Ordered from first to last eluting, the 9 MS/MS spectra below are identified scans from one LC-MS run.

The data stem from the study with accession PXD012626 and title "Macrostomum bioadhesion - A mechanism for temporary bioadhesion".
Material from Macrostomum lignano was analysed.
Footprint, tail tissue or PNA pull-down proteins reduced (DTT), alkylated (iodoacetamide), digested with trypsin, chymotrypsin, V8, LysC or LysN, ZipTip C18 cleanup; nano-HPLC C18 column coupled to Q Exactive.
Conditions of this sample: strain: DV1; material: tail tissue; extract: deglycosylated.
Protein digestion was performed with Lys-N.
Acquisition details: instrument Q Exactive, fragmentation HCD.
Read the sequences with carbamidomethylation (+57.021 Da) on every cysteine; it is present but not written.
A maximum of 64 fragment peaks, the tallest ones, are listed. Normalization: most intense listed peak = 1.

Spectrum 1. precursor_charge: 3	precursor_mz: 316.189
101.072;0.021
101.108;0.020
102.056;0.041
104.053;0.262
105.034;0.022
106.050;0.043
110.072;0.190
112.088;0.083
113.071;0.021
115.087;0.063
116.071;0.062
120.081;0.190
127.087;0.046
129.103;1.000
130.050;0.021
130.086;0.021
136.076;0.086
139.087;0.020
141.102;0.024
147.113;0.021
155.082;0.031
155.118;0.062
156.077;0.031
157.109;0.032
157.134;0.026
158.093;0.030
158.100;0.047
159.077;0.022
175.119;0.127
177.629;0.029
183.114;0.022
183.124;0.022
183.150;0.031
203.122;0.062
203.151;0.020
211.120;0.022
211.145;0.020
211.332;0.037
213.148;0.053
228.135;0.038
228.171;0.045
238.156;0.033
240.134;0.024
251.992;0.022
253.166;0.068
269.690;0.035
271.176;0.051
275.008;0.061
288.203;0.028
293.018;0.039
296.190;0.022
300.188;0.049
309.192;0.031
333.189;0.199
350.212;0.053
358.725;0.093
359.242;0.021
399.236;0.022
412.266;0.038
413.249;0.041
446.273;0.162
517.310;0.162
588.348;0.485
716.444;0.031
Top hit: MVKAAIRAS
ID confidence: 0.99
Elemental formula: C40H75N13O11S
Calculated monoisotopic mass: 945.5430 Da
Cleavage: one end was not made by the enzyme
Fragment ions:
101.072;0.021 [?]
101.108;0.020 [imm K]
102.056;0.041 [?]
104.053;0.262 [imm M]
105.034;0.022 [?]
106.050;0.043 [y1]
110.072;0.190 [?]
112.088;0.083 [imm R-NH3]
113.071;0.021 [?]
115.087;0.063 [?]
116.071;0.062 [?]
120.081;0.190 [?]
127.087;0.046 [?]
129.103;1.000 [?]
130.050;0.021 [?]
130.086;0.021 [?]
136.076;0.086 [?]
139.087;0.020 [?]
141.102;0.024 [?]
147.113;0.021 [?]
155.082;0.031 [?]
155.118;0.062 [?]
156.077;0.031 [?]
157.109;0.032 [?]
157.134;0.026 [?]
158.093;0.030 [y3-H2O^2]
158.100;0.047 [?]
159.077;0.022 [y2-H2O]
175.119;0.127 [?]
177.629;0.029 [?]
183.114;0.022 [?]
183.124;0.022 [?]
183.150;0.031 [?]
203.122;0.062 [a2]
203.151;0.020 [?]
211.120;0.022 [?]
211.145;0.020 [?]
211.332;0.037 [?]
213.148;0.053 [?]
228.135;0.038 [?]
228.171;0.045 [?]
238.156;0.033 [?]
240.134;0.024 [?]
251.992;0.022 [?]
253.166;0.068 [?]
269.690;0.035 [?]
271.176;0.051 [int KAA]
275.008;0.061 [?]
288.203;0.028 [?]
293.018;0.039 [?]
296.190;0.022 [?]
300.188;0.049 [?]
309.192;0.031 [?]
333.189;0.199 [y3]
350.212;0.053 [y7-NH3^2]
358.725;0.093 [y7^2]
359.242;0.021 [?]
399.236;0.022 [?]
412.266;0.038 [int AAIR]
413.249;0.041 [?]
446.273;0.162 [y4]
517.310;0.162 [y5]
588.348;0.485 [y6]
716.444;0.031 [y7]

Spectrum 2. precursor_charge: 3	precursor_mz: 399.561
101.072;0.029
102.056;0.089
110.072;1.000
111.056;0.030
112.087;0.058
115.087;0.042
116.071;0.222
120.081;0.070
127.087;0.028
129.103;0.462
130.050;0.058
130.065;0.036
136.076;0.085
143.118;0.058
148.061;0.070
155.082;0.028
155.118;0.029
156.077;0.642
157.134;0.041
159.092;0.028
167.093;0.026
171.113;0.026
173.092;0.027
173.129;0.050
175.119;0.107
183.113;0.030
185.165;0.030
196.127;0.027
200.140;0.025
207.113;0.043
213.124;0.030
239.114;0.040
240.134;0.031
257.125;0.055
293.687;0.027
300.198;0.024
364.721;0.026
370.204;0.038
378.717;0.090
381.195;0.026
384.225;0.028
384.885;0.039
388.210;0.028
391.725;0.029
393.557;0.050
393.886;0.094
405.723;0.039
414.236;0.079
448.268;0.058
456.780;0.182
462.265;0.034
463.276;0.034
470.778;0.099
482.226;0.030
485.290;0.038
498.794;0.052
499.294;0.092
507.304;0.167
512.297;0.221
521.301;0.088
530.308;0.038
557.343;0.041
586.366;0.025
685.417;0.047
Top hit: KRRWEALTH
ID confidence: 0.99
Elemental formula: C53H85N19O13
Calculated monoisotopic mass: 1195.6574 Da
Cleavage: one end was not made by the enzyme
Fragment ions:
101.072;0.029 [?]
102.056;0.089 [imm E]
110.072;1.000 [imm H]
111.056;0.030 [?]
112.087;0.058 [imm R-NH3]
115.087;0.042 [?]
116.071;0.222 [?]
120.081;0.070 [?]
127.087;0.028 [?]
129.103;0.462 [?]
130.050;0.058 [?]
130.065;0.036 [?]
136.076;0.085 [?]
143.118;0.058 [?]
148.061;0.070 [?]
155.082;0.028 [?]
155.118;0.029 [?]
156.077;0.642 [y1]
157.134;0.041 [?]
159.092;0.028 [imm W]
167.093;0.026 [?]
171.113;0.026 [?]
173.092;0.027 [?]
173.129;0.050 [?]
175.119;0.107 [?]
183.113;0.030 [?]
185.165;0.030 [?]
196.127;0.027 [?]
200.140;0.025 [?]
207.113;0.043 [?]
213.124;0.030 [?]
239.114;0.040 [y2-H2O]
240.134;0.031 [?]
257.125;0.055 [y2]
293.687;0.027 [?]
300.198;0.024 [?]
364.721;0.026 [?]
370.204;0.038 [?]
378.717;0.090 [b5^2]
381.195;0.026 [?]
384.225;0.028 [?]
384.885;0.039 [?]
388.210;0.028 [?]
391.725;0.029 [?]
393.557;0.050 [precursor-H2O^3]
393.886;0.094 [precursor-NH3^3]
405.723;0.039 [b6-NH3^2]
414.236;0.079 [b6^2]
448.268;0.058 [?]
456.780;0.182 [?]
462.265;0.034 [b7-NH3^2]
463.276;0.034 [?]
470.778;0.099 [b7^2]
482.226;0.030 [?]
485.290;0.038 [?]
498.794;0.052 [?]
499.294;0.092 [?]
507.304;0.167 [?]
512.297;0.221 [b8-H2O^2]
521.301;0.088 [b8^2]
530.308;0.038 [?]
557.343;0.041 [?]
586.366;0.025 [?]
685.417;0.047 [?]

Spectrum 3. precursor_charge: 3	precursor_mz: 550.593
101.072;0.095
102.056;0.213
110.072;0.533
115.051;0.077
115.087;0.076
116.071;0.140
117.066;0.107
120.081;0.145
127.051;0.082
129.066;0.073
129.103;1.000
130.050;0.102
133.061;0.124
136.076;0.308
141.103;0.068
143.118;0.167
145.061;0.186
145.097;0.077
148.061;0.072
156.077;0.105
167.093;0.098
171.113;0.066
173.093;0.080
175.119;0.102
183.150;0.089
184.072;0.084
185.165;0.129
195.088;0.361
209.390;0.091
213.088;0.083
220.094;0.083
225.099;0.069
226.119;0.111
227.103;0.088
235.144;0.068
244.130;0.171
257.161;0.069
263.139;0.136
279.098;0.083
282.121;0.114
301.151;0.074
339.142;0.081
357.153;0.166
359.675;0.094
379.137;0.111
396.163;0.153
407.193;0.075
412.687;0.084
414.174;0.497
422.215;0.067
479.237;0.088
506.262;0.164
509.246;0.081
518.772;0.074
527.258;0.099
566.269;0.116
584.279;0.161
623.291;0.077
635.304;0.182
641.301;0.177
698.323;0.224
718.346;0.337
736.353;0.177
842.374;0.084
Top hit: KDYVETAGSGGGIGHSN at M+1
ID confidence: 0.99
Elemental formula: C68H105N21O27
Calculated monoisotopic mass: 1647.7489 Da
Fragment ions:
101.072;0.095 [int AG-CO]
102.056;0.213 [imm E]
110.072;0.533 [imm H]
115.051;0.077 [y1-H2O]
115.087;0.076 [?]
116.071;0.140 [?]
117.066;0.107 [int GS-CO]
120.081;0.145 [?]
127.051;0.082 [int GS-H2O]
129.066;0.073 [int AG]
129.103;1.000 [?]
130.050;0.102 [?]
133.061;0.124 [y1]
136.076;0.308 [imm Y]
141.103;0.068 [?]
143.118;0.167 [int GI-CO]
145.061;0.186 [int GS]
145.097;0.077 [int TA-CO]
148.061;0.072 [?]
156.077;0.105 [?]
167.093;0.098 [int GH-CO]
171.113;0.066 [int GI]
173.093;0.080 [int TA]
175.119;0.102 [?]
183.150;0.089 [?]
184.072;0.084 [?]
185.165;0.129 [?]
195.088;0.361 [int GH]
209.390;0.091 [?]
213.088;0.083 [?]
220.094;0.083 [y2]
225.099;0.069 [int HS]
226.119;0.111 [b2-H2O]
227.103;0.088 [b2-NH3]
235.144;0.068 [int YV-CO]
244.130;0.171 [b2]
257.161;0.069 [?]
263.139;0.136 [int YV]
279.098;0.083 [int DY]
282.121;0.114 [int GHS]
301.151;0.074 [?]
339.142;0.081 [y3-H2O]
357.153;0.166 [y3]
359.675;0.094 [b6-H2O^2]
379.137;0.111 [?]
396.163;0.153 [y4-H2O]
407.193;0.075 [b3]
412.687;0.084 [y10-H2O^2]
414.174;0.497 [y4]
422.215;0.067 [?]
479.237;0.088 [?]
506.262;0.164 [b4]
509.246;0.081 [y5-H2O]
518.772;0.074 [?]
527.258;0.099 [y5]
566.269;0.116 [y6-H2O]
584.279;0.161 [y6]
623.291;0.077 [y7-H2O]
635.304;0.182 [b5]
641.301;0.177 [y7]
698.323;0.224 [y8]
718.346;0.337 [b6-H2O]
736.353;0.177 [b6]
842.374;0.084 [y10]

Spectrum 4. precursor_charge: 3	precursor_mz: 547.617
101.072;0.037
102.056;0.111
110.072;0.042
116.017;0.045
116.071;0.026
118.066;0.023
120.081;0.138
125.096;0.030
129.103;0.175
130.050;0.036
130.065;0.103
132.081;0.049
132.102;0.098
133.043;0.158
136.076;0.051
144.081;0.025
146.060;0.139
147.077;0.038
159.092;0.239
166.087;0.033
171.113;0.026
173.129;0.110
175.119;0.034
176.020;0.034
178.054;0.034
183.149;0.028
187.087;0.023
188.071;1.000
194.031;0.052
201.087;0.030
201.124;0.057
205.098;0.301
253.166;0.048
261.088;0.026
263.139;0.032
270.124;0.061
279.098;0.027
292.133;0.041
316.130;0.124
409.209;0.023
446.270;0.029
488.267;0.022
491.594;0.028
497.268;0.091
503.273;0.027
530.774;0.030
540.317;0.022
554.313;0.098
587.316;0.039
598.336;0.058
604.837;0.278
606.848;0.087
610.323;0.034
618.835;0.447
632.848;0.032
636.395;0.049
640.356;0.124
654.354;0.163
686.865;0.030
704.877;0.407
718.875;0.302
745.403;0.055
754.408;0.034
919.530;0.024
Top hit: LRIRNPWGNEAEW
ID confidence: 0.90
Elemental formula: C74H109N23O20
Calculated monoisotopic mass: 1639.8219 Da
Cleavage: one end was not made by the enzyme
Fragment ions:
101.072;0.037 [?]
102.056;0.111 [imm E]
110.072;0.042 [?]
116.017;0.045 [?]
116.071;0.026 [?]
118.066;0.023 [?]
120.081;0.138 [?]
125.096;0.030 [?]
129.103;0.175 [?]
130.050;0.036 [?]
130.065;0.103 [?]
132.081;0.049 [?]
132.102;0.098 [?]
133.043;0.158 [?]
136.076;0.051 [?]
144.081;0.025 [?]
146.060;0.139 [?]
147.077;0.038 [?]
159.092;0.239 [imm W]
166.087;0.033 [?]
171.113;0.026 [?]
173.129;0.110 [?]
175.119;0.034 [?]
176.020;0.034 [?]
178.054;0.034 [?]
183.149;0.028 [?]
187.087;0.023 [y1-H2O]
188.071;1.000 [?]
194.031;0.052 [?]
201.087;0.030 [?]
201.124;0.057 [?]
205.098;0.301 [y1]
253.166;0.048 [b2-NH3]
261.088;0.026 [?]
263.139;0.032 [?]
270.124;0.061 [?]
279.098;0.027 [?]
292.133;0.041 [?]
316.130;0.124 [y2-H2O]
409.209;0.023 [?]
446.270;0.029 [?]
488.267;0.022 [?]
491.594;0.028 [?]
497.268;0.091 [?]
503.273;0.027 [?]
530.774;0.030 [?]
540.317;0.022 [?]
554.313;0.098 [b9^2]
587.316;0.039 [?]
598.336;0.058 [?]
604.837;0.278 [?]
606.848;0.087 [?]
610.323;0.034 [b10-NH3^2]
618.835;0.447 [b10^2]
632.848;0.032 [?]
636.395;0.049 [b5-NH3]
640.356;0.124 [?]
654.354;0.163 [b11^2]
686.865;0.030 [?]
704.877;0.407 [?]
718.875;0.302 [b12^2]
745.403;0.055 [?]
754.408;0.034 [?]
919.530;0.024 [b7-NH3]

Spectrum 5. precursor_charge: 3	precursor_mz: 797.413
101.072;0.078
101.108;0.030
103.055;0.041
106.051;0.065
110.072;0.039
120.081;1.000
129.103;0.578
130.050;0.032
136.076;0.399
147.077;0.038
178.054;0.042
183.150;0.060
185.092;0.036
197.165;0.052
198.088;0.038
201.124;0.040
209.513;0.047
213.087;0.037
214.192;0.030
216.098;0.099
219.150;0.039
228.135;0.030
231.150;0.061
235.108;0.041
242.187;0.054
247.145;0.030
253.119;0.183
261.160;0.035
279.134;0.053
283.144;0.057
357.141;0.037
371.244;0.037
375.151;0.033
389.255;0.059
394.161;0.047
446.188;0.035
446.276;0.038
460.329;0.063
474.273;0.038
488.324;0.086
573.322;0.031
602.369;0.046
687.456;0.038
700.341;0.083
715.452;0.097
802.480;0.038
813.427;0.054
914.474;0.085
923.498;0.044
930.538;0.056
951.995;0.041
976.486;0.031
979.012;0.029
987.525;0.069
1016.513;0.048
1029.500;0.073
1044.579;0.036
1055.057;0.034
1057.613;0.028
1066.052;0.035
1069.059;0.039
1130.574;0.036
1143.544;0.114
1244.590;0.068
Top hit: KIFVGGLSQNTTNDTLRQYFS at M+1
ID confidence: 0.99
Elemental formula: C106H165N29O34
Calculated monoisotopic mass: 2388.2074 Da
Fragment ions:
101.072;0.078 [imm Q]
101.108;0.030 [a1]
103.055;0.041 [?]
106.051;0.065 [y1]
110.072;0.039 [?]
120.081;1.000 [imm F]
129.103;0.578 [?]
130.050;0.032 [?]
136.076;0.399 [imm Y]
147.077;0.038 [?]
178.054;0.042 [?]
183.150;0.060 [?]
185.092;0.036 [?]
197.165;0.052 [?]
198.088;0.038 [int SQ-H2O]
201.124;0.040 [int LS]
209.513;0.047 [?]
213.087;0.037 [?]
214.192;0.030 [a2]
216.098;0.099 [int SQ]
219.150;0.039 [int FV-CO]
228.135;0.030 [int GGL]
231.150;0.061 [?]
235.108;0.041 [y2-H2O]
242.187;0.054 [b2]
247.145;0.030 [int FV]
253.119;0.183 [y2]
261.160;0.035 [int IF]
279.134;0.053 [?]
283.144;0.057 [?]
357.141;0.037 [?]
371.244;0.037 [b3-H2O]
375.151;0.033 [?]
389.255;0.059 [b3]
394.161;0.047 [?]
446.188;0.035 [?]
446.276;0.038 [?]
460.329;0.063 [a4]
474.273;0.038 [?]
488.324;0.086 [b4]
573.322;0.031 [b11^2]
602.369;0.046 [b6]
687.456;0.038 [a7]
700.341;0.083 [y5]
715.452;0.097 [b7]
802.480;0.038 [b8]
813.427;0.054 [y6]
914.474;0.085 [y7]
923.498;0.044 [b17^2]
930.538;0.056 [b9]
951.995;0.041 [?]
976.486;0.031 [?]
979.012;0.029 [b18-NH3^2]
987.525;0.069 [b18^2]
1016.513;0.048 [?]
1029.500;0.073 [y8]
1044.579;0.036 [b10]
1055.057;0.034 [?]
1057.613;0.028 [?]
1066.052;0.035 [?]
1069.059;0.039 [b19^2]
1130.574;0.036 [?]
1143.544;0.114 [y9]
1244.590;0.068 [y10]

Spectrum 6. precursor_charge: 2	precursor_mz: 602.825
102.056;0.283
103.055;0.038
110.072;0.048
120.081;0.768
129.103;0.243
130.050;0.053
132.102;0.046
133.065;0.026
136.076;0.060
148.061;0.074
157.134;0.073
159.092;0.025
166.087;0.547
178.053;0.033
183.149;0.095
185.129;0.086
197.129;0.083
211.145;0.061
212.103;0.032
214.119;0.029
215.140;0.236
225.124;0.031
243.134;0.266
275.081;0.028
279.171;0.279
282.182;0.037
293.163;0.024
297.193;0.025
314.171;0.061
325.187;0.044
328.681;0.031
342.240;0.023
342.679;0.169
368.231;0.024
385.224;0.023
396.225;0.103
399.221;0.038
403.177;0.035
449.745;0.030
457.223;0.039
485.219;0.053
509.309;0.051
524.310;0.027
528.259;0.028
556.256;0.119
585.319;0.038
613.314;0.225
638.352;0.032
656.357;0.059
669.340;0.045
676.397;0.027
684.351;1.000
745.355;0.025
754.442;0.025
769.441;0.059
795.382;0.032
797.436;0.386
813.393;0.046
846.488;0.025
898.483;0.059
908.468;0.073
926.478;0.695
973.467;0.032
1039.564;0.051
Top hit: KCGGPLAIEIF
ID confidence: 0.99
Elemental formula: C55H89N13O15S
Calculated monoisotopic mass: 1203.6322 Da
Cleavage: one end was not made by the enzyme
Fragment ions:
102.056;0.283 [imm E]
103.055;0.038 [?]
110.072;0.048 [?]
120.081;0.768 [imm F]
129.103;0.243 [?]
130.050;0.053 [?]
132.102;0.046 [?]
133.065;0.026 [?]
136.076;0.060 [?]
148.061;0.074 [?]
157.134;0.073 [int LA-CO]
159.092;0.025 [?]
166.087;0.547 [y1]
178.053;0.033 [?]
183.149;0.095 [int PL-CO]
185.129;0.086 [int LA]
197.129;0.083 [?]
211.145;0.061 [int PL]
212.103;0.032 [int GGP]
214.119;0.029 [?]
215.140;0.236 [int IE-CO]
225.124;0.031 [int IE-H2O]
243.134;0.266 [int IE]
275.081;0.028 [int CGG]
279.171;0.279 [y2]
282.182;0.037 [int PLA]
293.163;0.024 [?]
297.193;0.025 [?]
314.171;0.061 [int AIE]
325.187;0.044 [int GGPL]
328.681;0.031 [?]
342.240;0.023 [?]
342.679;0.169 [b7^2]
368.231;0.024 [?]
385.224;0.023 [?]
396.225;0.103 [?]
399.221;0.038 [b8^2]
403.177;0.035 [b4]
449.745;0.030 [?]
457.223;0.039 [?]
485.219;0.053 [?]
509.309;0.051 [?]
524.310;0.027 [int PLAIE]
528.259;0.028 [?]
556.256;0.119 [?]
585.319;0.038 [a6]
613.314;0.225 [b6]
638.352;0.032 [?]
656.357;0.059 [a7]
669.340;0.045 [?]
676.397;0.027 [?]
684.351;1.000 [b7]
745.355;0.025 [?]
754.442;0.025 [?]
769.441;0.059 [a8]
795.382;0.032 [?]
797.436;0.386 [b8]
813.393;0.046 [?]
846.488;0.025 [?]
898.483;0.059 [a9]
908.468;0.073 [b9-H2O]
926.478;0.695 [b9]
973.467;0.032 [?]
1039.564;0.051 [b10]

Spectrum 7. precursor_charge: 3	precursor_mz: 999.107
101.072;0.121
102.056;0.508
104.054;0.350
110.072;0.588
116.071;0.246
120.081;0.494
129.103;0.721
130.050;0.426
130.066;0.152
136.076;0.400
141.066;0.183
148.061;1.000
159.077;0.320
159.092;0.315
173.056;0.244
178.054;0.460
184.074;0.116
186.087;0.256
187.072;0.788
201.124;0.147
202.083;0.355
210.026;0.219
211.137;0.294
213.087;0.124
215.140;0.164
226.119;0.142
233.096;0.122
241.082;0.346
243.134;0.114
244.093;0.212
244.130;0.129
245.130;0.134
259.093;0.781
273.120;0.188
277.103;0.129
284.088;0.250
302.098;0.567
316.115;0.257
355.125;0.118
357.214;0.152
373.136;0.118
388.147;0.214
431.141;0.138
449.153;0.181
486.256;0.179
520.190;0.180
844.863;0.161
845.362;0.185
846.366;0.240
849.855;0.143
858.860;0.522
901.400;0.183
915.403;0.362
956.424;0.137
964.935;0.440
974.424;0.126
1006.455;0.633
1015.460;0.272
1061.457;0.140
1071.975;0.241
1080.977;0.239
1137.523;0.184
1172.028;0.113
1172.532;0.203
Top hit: KDLEMNDQSWGMGSHIVTMLSNADGEE at M+1
ID confidence: 0.99
Elemental formula: C123H192N34O47S3
Calculated monoisotopic mass: 2993.2841 Da
Fragment ions:
101.072;0.121 [imm Q]
102.056;0.508 [imm E]
104.054;0.350 [imm M]
110.072;0.588 [imm H]
116.071;0.246 [?]
120.081;0.494 [?]
129.103;0.721 [?]
130.050;0.426 [y1-H2O]
130.066;0.152 [?]
136.076;0.400 [?]
141.066;0.183 [?]
148.061;1.000 [y1]
159.077;0.320 [int AD-CO]
159.092;0.315 [imm W]
173.056;0.244 [int DG]
178.054;0.460 [?]
184.074;0.116 [int SN-H2O]
186.087;0.256 [int NA]
187.072;0.788 [int AD]
201.124;0.147 [int VT]
202.083;0.355 [int SN]
210.026;0.219 [?]
211.137;0.294 [?]
213.087;0.124 [?]
215.140;0.164 [int LE-CO]
226.119;0.142 [b2-H2O]
233.096;0.122 [int TM]
241.082;0.346 [?]
243.134;0.114 [int LE]
244.093;0.212 [int DQ]
244.130;0.129 [b2]
245.130;0.134 [int ML]
259.093;0.781 [y2-H2O]
273.120;0.188 [int SNA]
277.103;0.129 [y2]
284.088;0.250 [int DGE-H2O]
302.098;0.567 [int DGE]
316.115;0.257 [y3-H2O]
355.125;0.118 [?]
357.214;0.152 [b3]
373.136;0.118 [int ADGE]
388.147;0.214 [int SNAD]
431.141;0.138 [y4-H2O]
449.153;0.181 [y4]
486.256;0.179 [b4]
520.190;0.180 [y5]
844.863;0.161 [?]
845.362;0.185 [?]
846.366;0.240 [b7]
849.855;0.143 [b15-H2O^2]
858.860;0.522 [b15^2]
901.400;0.183 [?]
915.403;0.362 [b16^2]
956.424;0.137 [b8-H2O]
964.935;0.440 [b17^2]
974.424;0.126 [b8]
1006.455;0.633 [b18-H2O^2]
1015.460;0.272 [b18^2]
1061.457;0.140 [b9]
1071.975;0.241 [b19-H2O^2]
1080.977;0.239 [b19^2]
1137.523;0.184 [b20^2]
1172.028;0.113 [b21-H2O^2]
1172.532;0.203 [b21-NH3^2]

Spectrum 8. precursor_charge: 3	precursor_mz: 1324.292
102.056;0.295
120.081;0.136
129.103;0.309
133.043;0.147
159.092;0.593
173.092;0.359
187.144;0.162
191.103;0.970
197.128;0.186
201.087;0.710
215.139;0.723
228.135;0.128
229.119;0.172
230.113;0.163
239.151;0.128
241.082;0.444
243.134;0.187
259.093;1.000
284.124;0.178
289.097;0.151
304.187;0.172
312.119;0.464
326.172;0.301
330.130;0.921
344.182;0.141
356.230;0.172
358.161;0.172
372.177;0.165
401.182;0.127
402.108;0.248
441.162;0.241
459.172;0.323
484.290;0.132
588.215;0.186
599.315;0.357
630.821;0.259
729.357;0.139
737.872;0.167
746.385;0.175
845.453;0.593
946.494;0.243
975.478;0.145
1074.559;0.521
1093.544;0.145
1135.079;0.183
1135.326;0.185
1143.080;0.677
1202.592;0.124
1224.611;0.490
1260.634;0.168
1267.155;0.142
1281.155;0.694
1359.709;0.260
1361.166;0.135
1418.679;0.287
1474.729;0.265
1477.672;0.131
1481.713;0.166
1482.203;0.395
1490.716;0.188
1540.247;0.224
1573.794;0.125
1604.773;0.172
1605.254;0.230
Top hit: KQVQDFVTQWVDVCQPRAVYICDGSVEEAEEITA at M+1
ID confidence: 0.99
Elemental formula: C172H265N45O59S2
Calculated monoisotopic mass: 3968.8561 Da
Fragment ions:
102.056;0.295 [imm E]
120.081;0.136 [b2-H2O^2]
129.103;0.309 [?]
133.043;0.147 [imm C(cam)]
159.092;0.593 [imm W]
173.092;0.359 [y2-H2O]
187.144;0.162 [int IT-CO]
191.103;0.970 [y2]
197.128;0.186 [int IT-H2O]
201.087;0.710 [int EA]
215.139;0.723 [int IT]
228.135;0.128 [int QV]
229.119;0.172 [int VE]
230.113;0.163 [int TQ]
239.151;0.128 [b2-H2O]
241.082;0.444 [int EE-H2O]
243.134;0.187 [int EI]
259.093;1.000 [int EE]
284.124;0.178 [?]
289.097;0.151 [int CQ]
304.187;0.172 [y3]
312.119;0.464 [int EEA-H2O]
326.172;0.301 [int EIT-H2O]
330.130;0.921 [int EEA]
344.182;0.141 [int EIT]
356.230;0.172 [b3]
358.161;0.172 [int VEE]
372.177;0.165 [int EEI]
401.182;0.127 [int WVD]
402.108;0.248 [?]
441.162;0.241 [?]
459.172;0.323 [int EEAE]
484.290;0.132 [b4]
588.215;0.186 [?]
599.315;0.357 [b5]
630.821;0.259 [b10^2]
729.357;0.139 [b6-NH3]
737.872;0.167 [b12^2]
746.385;0.175 [b6]
845.453;0.593 [b7]
946.494;0.243 [b8]
975.478;0.145 [?]
1074.559;0.521 [b9]
1093.544;0.145 [b18^2]
1135.079;0.183 [?]
1135.326;0.185 [?]
1143.080;0.677 [b19^2]
1202.592;0.124 [?]
1224.611;0.490 [b20^2]
1260.634;0.168 [b10]
1267.155;0.142 [?]
1281.155;0.694 [b21^2]
1359.709;0.260 [b11]
1361.166;0.135 [b22^2]
1418.679;0.287 [b23^2]
1474.729;0.265 [b12]
1477.672;0.131 [?]
1481.713;0.166 [b25-H2O^2]
1482.203;0.395 [b25-NH3^2]
1490.716;0.188 [b25^2]
1540.247;0.224 [b26^2]
1573.794;0.125 [b13]
1604.773;0.172 [b27^2]
1605.254;0.230 [?]

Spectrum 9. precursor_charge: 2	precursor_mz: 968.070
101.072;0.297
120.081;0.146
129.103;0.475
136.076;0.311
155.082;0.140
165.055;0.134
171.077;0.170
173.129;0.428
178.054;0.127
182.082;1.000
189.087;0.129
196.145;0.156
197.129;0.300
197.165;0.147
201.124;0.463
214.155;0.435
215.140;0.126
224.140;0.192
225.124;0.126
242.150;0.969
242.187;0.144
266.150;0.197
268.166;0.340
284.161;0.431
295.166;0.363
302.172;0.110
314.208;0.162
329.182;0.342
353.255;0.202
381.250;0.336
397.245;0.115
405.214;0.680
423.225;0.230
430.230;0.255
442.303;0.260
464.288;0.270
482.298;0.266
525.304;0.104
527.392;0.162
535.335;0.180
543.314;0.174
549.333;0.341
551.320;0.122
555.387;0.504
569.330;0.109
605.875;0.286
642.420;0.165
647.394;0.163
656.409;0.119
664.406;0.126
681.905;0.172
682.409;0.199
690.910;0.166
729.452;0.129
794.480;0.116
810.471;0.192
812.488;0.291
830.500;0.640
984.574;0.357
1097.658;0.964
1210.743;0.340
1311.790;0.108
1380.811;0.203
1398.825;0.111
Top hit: KLSIISSTPGLITSIQLY at M+1
ID confidence: 0.99
Elemental formula: C89H152N20O27
Calculated monoisotopic mass: 1933.1136 Da
Fragment ions:
101.072;0.297 [imm Q]
120.081;0.146 [?]
129.103;0.475 [?]
136.076;0.311 [imm Y]
155.082;0.140 [int PG]
165.055;0.134 [?]
171.077;0.170 [int ST-H2O]
173.129;0.428 [int LS-CO]
178.054;0.127 [?]
182.082;1.000 [y1]
189.087;0.129 [int ST]
196.145;0.156 [?]
197.129;0.300 [int IT-H2O]
197.165;0.147 [?]
201.124;0.463 [int LS]
214.155;0.435 [int IQ-CO]
215.140;0.126 [int IT]
224.140;0.192 [?]
225.124;0.126 [?]
242.150;0.969 [int IQ]
242.187;0.144 [b2]
266.150;0.197 [?]
268.166;0.340 [int PGL]
284.161;0.431 [int ITS-H2O]
295.166;0.363 [y2]
302.172;0.110 [int ITS]
314.208;0.162 [int LSI]
329.182;0.342 [int SIQ]
353.255;0.202 [?]
381.250;0.336 [int PGLI]
397.245;0.115 [?]
405.214;0.680 [y3-H2O]
423.225;0.230 [y3]
430.230;0.255 [int TSIQ]
442.303;0.260 [b4]
464.288;0.270 [?]
482.298;0.266 [int PGLIT]
525.304;0.104 [?]
527.392;0.162 [a5]
535.335;0.180 [?]
543.314;0.174 [?]
549.333;0.341 [b11^2]
551.320;0.122 [?]
555.387;0.504 [b5]
569.330;0.109 [int PGLITS]
605.875;0.286 [b12^2]
642.420;0.165 [b6]
647.394;0.163 [b13-H2O^2]
656.409;0.119 [?]
664.406;0.126 [?]
681.905;0.172 [?]
682.409;0.199 [?]
690.910;0.166 [b14-H2O^2]
729.452;0.129 [b7]
794.480;0.116 [?]
810.471;0.192 [?]
812.488;0.291 [b8-H2O]
830.500;0.640 [b8]
984.574;0.357 [b10]
1097.658;0.964 [b11]
1210.743;0.340 [b12]
1311.790;0.108 [b13]
1380.811;0.203 [b14-H2O]
1398.825;0.111 [b14]